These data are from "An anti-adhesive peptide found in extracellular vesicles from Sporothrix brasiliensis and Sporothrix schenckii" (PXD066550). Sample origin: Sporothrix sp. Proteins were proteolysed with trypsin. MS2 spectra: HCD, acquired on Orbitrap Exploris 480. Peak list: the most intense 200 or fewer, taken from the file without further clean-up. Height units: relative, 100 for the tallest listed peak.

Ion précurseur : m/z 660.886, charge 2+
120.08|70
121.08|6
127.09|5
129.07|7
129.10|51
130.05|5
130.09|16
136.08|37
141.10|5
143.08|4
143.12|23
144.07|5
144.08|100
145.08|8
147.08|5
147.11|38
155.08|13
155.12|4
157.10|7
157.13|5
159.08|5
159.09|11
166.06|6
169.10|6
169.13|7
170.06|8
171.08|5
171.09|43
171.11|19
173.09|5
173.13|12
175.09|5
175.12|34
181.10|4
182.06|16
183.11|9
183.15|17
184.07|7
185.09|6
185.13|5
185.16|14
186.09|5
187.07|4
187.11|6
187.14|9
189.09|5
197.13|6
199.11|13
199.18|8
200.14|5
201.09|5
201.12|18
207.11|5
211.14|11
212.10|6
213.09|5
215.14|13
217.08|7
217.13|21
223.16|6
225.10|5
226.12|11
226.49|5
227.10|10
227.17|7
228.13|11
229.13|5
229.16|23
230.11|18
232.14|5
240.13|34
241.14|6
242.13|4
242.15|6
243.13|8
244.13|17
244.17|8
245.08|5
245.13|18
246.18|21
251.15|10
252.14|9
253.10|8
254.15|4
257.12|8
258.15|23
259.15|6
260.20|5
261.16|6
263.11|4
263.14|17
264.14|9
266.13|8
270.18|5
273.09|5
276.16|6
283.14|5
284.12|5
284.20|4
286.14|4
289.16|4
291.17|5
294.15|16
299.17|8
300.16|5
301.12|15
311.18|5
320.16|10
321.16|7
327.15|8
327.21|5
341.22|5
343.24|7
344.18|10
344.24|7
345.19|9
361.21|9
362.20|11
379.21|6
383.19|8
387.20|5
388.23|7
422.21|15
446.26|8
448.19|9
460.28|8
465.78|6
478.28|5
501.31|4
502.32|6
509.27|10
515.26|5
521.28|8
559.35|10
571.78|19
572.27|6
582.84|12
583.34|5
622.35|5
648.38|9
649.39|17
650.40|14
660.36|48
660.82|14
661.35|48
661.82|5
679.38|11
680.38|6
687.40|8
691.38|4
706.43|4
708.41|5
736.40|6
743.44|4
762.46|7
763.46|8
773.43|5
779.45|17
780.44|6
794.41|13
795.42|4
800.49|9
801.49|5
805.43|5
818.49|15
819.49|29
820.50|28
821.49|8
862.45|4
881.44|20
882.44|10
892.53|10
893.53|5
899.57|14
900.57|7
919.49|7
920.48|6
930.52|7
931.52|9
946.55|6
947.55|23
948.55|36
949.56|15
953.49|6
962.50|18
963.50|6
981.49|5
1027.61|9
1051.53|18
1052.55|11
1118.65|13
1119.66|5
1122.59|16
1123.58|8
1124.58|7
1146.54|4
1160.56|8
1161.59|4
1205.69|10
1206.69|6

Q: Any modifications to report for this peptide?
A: Yes. On the peptide: carbamylation on the N-terminus.

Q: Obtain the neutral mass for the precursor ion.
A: It is 1319.757 Da, since (m/z − 1.00728) × 2 gives that value.

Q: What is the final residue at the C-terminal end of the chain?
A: Lysine, symbol K.

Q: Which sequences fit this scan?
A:
1. [+43.0058]-IHQVIGAVVDVK, probability 90%

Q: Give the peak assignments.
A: 147.11 is y1 +K; 246.18 is y2 +V; 361.21 is y3 +D; 460.28 is y4 +V; 559.35 is y5 +V; 687.40 is y7 +GA; 800.49 is y8 +I; 899.57 is y9 +V; 1027.61 is y10 +Q; 582.84 is y11++ +H; 157.10 is b1 +[+43.0058]-I; 294.15 is b2 +H; 422.21 is b3 +Q; 521.28 is b4 +V; 691.38 is b6 +IG; 130.09 is y1-NH3; 229.16 is y2-NH3; 344.18 is y3-NH3; 129.10 is a1; 583.34 is y11++ M+1; 801.49 is y8 M+1; 900.57 is y9 M+1

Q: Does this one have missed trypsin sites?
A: Zero.

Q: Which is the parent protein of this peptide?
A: ATP synthase subunit beta (ATP2, A0ABP0BD72, Sporothrix eucalyptigena), residues 50 to 61 (other genes whose proteins hold it: 1).

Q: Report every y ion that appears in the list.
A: y1, y2, y3, y4, y5, y7, y8, y9, y10 and y11.

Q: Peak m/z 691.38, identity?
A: m/z 691.38 is b6: the first 6 residues (IHQVIG), charge 1+.